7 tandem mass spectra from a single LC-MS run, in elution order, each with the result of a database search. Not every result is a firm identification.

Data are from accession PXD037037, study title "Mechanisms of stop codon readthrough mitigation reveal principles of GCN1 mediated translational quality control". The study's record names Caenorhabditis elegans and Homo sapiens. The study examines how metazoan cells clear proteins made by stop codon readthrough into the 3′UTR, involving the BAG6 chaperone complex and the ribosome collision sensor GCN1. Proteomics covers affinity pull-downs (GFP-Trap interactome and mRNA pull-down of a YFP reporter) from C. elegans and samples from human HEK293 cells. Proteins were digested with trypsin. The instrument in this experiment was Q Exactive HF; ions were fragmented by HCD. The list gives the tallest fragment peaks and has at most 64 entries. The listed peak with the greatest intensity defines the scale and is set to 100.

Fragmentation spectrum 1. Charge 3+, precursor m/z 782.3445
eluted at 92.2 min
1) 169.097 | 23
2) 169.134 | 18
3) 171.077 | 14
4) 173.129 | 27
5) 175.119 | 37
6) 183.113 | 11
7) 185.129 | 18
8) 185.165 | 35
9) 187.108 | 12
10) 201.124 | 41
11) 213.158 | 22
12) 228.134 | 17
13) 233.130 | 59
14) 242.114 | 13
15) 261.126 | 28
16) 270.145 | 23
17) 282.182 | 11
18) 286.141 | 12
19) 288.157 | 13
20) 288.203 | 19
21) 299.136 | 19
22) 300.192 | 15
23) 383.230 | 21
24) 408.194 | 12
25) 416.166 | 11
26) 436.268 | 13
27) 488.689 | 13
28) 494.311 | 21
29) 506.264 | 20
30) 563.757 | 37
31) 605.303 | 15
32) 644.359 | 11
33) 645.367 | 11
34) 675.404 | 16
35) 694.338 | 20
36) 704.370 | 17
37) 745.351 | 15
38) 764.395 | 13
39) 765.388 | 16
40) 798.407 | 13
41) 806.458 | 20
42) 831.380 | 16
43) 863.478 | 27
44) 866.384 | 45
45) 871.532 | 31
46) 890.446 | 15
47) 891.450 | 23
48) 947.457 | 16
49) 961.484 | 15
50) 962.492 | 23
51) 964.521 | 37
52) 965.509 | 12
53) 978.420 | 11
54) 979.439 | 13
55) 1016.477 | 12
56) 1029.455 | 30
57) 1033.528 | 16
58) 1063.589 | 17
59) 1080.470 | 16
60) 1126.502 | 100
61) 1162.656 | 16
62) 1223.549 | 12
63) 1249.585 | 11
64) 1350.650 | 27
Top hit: YSTTDSGEYTIPYGDETTSTR at M+1 (good, 90%)
Protein's organism: Caenorhabditis elegans
Residues the ladder does not order: Y1-I11, G14-D15, E16-T20
Matched peaks: 175.119 [y1] | 694.338 [y6] | 866.384 [y8] | 1029.455 [y9] | 1126.502 [y10] | 563.757 [y10 2+]

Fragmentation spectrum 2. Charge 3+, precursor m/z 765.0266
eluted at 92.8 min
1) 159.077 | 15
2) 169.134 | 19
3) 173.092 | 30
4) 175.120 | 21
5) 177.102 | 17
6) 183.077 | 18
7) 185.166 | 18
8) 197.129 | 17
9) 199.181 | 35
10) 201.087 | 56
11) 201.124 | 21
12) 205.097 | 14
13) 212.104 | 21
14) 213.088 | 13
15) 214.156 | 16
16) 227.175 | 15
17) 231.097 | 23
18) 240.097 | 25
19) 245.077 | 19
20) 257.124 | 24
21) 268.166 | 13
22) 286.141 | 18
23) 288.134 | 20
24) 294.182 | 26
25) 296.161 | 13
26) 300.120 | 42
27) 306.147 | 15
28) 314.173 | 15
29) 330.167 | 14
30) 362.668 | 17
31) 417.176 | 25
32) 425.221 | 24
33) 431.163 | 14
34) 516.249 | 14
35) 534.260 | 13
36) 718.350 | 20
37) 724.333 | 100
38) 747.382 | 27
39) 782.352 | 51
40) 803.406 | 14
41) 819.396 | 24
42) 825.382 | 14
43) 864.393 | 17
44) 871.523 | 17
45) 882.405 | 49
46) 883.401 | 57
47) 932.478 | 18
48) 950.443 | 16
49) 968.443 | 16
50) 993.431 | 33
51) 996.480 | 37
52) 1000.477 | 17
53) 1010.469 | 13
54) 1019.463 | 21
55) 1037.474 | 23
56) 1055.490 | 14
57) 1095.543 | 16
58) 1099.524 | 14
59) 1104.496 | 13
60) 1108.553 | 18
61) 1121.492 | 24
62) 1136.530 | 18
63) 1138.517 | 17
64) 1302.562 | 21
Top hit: EAILEHQM[Oxidation]SVQQGTPSDMFK at M+1 (good, 85%); or EAILEH[Oxidation]QMSVQQGTPSDMFK at M+1 (speculative, 15%)
Protein's organism: Caenorhabditis elegans
Residues the ladder does not order: E1-A2, L4-M8, P15-D17, F19-K20
Matched peaks, assuming the first: 294.182 [y2] | 425.221 [y3] | 724.333 [y6] | 362.668 [y6 2+] | 825.382 [y7] | 882.405 [y8] | 1010.469 [y9] | 1138.517 [y10] | 201.087 [b2] | 314.173 [b3] | 968.443 [b8] | 1055.490 [b9] | 864.393 [y8-H2O] | 993.431 [y9-NH3] | 1121.492 [y10-NH3] | 183.077 [b2-H2O] | 296.161 [b3-H2O] | 803.406 [b7-H2O] | 950.443 [b8-H2O] | 1037.474 [b9-H2O] | 1136.530 [b10-H2O] | 173.092 [a2] | 286.141 [int TPS] | 300.120 [int PSD] | 431.163 [int PSDM] | 883.401 [y8 M+1]

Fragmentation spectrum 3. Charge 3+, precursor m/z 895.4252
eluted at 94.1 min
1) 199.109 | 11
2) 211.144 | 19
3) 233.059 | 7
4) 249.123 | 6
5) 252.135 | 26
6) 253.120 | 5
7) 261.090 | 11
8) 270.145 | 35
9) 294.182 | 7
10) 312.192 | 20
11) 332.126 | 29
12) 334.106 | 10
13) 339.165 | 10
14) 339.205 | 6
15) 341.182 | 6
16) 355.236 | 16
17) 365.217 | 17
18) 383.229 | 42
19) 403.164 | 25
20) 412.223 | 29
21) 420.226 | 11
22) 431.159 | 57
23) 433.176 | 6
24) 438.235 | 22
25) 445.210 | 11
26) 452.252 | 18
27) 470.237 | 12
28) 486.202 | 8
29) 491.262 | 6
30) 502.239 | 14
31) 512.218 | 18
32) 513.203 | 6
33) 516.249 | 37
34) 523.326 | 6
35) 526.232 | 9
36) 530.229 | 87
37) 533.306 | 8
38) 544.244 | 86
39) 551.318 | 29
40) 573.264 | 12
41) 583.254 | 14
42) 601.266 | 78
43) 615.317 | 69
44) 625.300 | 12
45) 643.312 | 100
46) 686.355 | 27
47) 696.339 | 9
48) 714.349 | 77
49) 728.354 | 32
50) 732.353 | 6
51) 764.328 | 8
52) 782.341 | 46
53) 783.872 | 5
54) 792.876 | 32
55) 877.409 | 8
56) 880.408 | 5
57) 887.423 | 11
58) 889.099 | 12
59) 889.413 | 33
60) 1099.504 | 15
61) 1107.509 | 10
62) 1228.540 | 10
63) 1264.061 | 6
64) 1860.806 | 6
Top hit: RPTDSASATPDEPYAWDSREYLR at M+1 (fair, 80%)
Matched peaks: 412.223 [y6 2+] | 728.354 [y11 2+] | 792.876 [y12 2+] | 1107.509 [y19 2+] | 1264.061 [y22 2+] | 470.237 [b4] | 887.423 [b9] | 1099.504 [b11] | 1228.540 [b12] | 1860.806 [b17] | 783.872 [y12-H2O 2+] | 889.413 [p-NH3 3+]

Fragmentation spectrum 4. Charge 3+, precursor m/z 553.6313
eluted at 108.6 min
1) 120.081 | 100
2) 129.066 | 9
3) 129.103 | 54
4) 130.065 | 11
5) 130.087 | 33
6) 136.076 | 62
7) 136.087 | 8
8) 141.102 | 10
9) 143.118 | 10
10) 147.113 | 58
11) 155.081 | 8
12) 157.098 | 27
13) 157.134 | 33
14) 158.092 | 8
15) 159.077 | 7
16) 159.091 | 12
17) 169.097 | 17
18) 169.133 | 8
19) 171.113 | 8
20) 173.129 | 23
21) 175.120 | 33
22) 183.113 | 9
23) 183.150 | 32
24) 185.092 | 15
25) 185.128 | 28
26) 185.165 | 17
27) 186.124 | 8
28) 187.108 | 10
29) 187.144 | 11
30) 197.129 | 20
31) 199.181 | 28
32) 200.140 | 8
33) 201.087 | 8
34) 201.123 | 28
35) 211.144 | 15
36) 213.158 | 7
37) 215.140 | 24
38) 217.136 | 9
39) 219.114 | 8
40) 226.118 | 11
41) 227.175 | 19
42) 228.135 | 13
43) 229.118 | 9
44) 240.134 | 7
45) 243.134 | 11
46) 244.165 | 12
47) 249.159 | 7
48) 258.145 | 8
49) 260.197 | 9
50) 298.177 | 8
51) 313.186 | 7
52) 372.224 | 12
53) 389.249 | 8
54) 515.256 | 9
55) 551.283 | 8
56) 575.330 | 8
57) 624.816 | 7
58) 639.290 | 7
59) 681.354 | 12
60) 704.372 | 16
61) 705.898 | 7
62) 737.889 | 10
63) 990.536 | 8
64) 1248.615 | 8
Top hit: SPILEETK[Carbamidomethyl]EWTLR (fair, 75%)
Matched peaks: 175.120 [y1] | 389.249 [y3] | 575.330 [y4] | 704.372 [y5] | 990.536 [y7] | 1248.615 [y9] | 624.816 [y9 2+] | 681.354 [y10 2+] | 737.889 [y11 2+] | 185.092 [b2] | 298.177 [b3] | 158.092 [y1-NH3] | 372.224 [y3-NH3] | 186.124 [y3-H2O 2+] | 551.283 [y8-H2O 2+] | 157.098 [a2] | 159.091 [imm W]

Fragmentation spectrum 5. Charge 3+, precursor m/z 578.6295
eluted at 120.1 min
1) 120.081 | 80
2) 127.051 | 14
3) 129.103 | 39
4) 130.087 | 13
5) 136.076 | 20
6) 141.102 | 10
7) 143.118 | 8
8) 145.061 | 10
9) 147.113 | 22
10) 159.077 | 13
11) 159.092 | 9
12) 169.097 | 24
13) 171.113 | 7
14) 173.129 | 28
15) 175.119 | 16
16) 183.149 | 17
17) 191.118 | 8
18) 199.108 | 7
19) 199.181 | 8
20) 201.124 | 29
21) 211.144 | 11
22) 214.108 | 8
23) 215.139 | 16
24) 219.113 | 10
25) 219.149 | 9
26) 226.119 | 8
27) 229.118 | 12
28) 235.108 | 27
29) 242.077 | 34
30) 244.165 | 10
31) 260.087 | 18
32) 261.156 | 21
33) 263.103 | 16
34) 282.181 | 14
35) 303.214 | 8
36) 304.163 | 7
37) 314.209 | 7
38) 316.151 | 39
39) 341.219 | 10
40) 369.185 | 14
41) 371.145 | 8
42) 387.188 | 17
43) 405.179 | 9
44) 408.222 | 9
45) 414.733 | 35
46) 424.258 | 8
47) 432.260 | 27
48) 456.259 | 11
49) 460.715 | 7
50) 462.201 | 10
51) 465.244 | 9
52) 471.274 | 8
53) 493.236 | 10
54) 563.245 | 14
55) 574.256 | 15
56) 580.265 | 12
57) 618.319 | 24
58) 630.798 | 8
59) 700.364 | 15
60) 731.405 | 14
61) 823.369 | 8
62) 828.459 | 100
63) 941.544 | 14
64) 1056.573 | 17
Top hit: GSDFASLDLPIADERK (firm, 99%)
Precursor mass error: +2.0 ppm
Protein's organism: Caenorhabditis elegans
Residues the ladder does not order: G1-S2, F4-L7, A12-D13
Matched peaks: 147.113 [y1] | 303.214 [y2] | 432.260 [y3] | 618.319 [y5] | 731.405 [y6] | 828.459 [y7] | 414.733 [y7 2+] | 941.544 [y8] | 471.274 [y8 2+] | 1056.573 [y9] | 145.061 [b2] | 260.087 [b3] | 129.103 [y1-H2O] | 130.087 [y1-NH3] | 127.051 [b2-H2O] | 242.077 [b3-H2O] | 159.077 [int AS] | 173.129 [int SL-CO] | 183.149 [int LP-CO] | 191.118 [int FA-CO] | 201.124 [int SL] | 211.144 [int LP] | 219.113 [int FA] | 229.118 [int LD] | 235.108 [int DF-CO] | 263.103 [int DF] | 282.181 [int PIA] | 316.151 [int SLD] | 387.188 [int ASLD] | 120.081 [imm F]

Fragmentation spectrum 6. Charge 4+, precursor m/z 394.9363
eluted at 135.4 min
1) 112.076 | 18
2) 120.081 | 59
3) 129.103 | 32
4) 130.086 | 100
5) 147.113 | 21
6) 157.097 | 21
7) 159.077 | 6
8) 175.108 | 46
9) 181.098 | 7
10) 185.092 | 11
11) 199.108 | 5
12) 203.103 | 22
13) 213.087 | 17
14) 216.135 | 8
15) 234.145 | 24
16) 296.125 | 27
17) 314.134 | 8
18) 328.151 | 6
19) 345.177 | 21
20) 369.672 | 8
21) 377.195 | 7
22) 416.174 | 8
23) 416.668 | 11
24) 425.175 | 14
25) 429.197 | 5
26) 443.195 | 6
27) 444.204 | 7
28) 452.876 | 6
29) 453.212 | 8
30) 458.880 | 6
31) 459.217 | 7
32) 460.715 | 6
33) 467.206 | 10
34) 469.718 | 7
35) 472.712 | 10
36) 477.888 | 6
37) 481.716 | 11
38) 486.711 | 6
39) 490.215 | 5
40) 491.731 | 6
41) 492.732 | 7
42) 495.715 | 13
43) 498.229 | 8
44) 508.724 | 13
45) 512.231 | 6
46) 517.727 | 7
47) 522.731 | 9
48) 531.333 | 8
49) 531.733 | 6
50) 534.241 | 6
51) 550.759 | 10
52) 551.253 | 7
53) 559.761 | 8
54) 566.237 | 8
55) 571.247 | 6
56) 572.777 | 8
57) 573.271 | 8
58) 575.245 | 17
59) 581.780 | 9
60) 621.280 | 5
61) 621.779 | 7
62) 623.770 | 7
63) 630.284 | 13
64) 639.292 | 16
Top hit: TTPDTVIPFGFESK plus a calcium ion in place of two protons (+37.947 Da), site not determined (good, 90%)
Protein's organism: Caenorhabditis elegans
Matched peaks: 147.113 [y1] | 234.145 [y2] | 425.175 [y7 2+] | 481.716 [y8 2+] | 581.780 [y10 2+] | 639.292 [y11 2+] | 369.672 [y13 4+] | 203.103 [b2] | 129.103 [y1-H2O] | 130.086 [y1-NH3] | 216.135 [y2-H2O] | 416.174 [y7-H2O 2+] | 416.668 [y7-NH3 2+] | 472.712 [y8-H2O 2+] | 572.777 [y10-H2O 2+] | 573.271 [y10-NH3 2+] | 630.284 [y11-H2O 2+] | 185.092 [b2-H2O] | 175.108 [a2] | 181.098 [int TP-H2O] | 199.108 [int TP] | 213.087 [int PD] | 296.125 [int TPD-H2O] | 314.134 [int TPD] | 120.081 [imm F]

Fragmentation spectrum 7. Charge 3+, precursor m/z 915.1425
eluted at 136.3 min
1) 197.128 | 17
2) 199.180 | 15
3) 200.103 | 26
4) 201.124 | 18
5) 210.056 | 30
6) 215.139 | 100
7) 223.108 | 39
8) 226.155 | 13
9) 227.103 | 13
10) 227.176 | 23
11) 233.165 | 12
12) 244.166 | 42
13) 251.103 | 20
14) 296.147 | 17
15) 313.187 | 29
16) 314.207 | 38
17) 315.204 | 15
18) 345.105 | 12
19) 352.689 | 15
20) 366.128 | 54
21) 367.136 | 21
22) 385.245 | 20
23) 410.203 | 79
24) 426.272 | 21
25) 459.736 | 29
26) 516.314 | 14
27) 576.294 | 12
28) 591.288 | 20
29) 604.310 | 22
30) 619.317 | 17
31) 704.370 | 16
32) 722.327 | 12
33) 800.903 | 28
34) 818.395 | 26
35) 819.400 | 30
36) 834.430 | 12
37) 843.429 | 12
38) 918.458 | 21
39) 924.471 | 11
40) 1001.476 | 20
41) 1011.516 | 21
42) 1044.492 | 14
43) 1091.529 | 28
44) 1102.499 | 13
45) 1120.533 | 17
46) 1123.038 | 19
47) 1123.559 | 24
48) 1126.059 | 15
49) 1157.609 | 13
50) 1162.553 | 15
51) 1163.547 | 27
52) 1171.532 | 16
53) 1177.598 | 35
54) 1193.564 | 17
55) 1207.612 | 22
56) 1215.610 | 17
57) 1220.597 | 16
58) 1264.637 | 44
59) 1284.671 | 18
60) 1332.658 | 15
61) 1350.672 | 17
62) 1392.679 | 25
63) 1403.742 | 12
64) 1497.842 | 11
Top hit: TLVAIGTHDLDTIQGPFEYRAEAPK at M+1 (fair, 70%); or TLVAIGTHDLDTIQ[Deamidated]GPFEYRAEAPK (speculative, 20%)
Protein's organism: Caenorhabditis elegans
Matched peaks, assuming the first: 244.166 [y2] | 315.204 [y3] | 1207.612 [y10] | 604.310 [y10 2+] | 1264.637 [y11] | 1392.679 [y12] | 1123.038 [y20 2+] | 843.429 [y23 3+] | 215.139 [b2] | 314.207 [b3] | 385.245 [b4] | 619.317 [b12 2+] | 226.155 [y2-H2O] | 197.128 [b2-H2O]